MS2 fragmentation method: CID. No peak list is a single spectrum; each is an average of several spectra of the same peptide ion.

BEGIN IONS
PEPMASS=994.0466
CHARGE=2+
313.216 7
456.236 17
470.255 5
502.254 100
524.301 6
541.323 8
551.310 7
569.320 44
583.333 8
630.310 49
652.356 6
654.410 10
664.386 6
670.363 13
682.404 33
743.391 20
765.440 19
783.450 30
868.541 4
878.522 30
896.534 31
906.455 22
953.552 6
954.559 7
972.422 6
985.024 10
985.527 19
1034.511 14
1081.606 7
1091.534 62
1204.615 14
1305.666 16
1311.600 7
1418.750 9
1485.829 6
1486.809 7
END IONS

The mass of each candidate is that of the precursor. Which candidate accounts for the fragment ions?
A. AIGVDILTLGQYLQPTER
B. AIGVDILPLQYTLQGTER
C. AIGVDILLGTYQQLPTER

A. Ion types: b and y; matched: 17 for A, 5 for B and 10 for C.

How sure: secure, 99%
Fragment assignments: 502.25 is y4 | 630.31 is y5 | 743.39 is y6 | 906.46 is y7 | 1034.51 is y8 | 1091.53 is y9 | 1204.62 is y10 | 1305.67 is y11 | 1418.75 is y12 | 456.24 is b5 | 569.32 is b6 | 682.40 is b7 | 783.45 is b8 | 896.53 is b9 | 953.55 is b10 | 1081.61 is b11 | 1485.83 is b14 | 551.31 is b6-H2O | 664.39 is b7-H2O | 765.44 is b8-H2O | 878.52 is b9-H2O | 541.32 is a6 | 654.41 is a7 | 868.54 is a9 | 985.02 is precursor-H2O^2 | 985.53 is precursor-NH3^2 | 954.56 is b10+i | 1486.81 is b14+i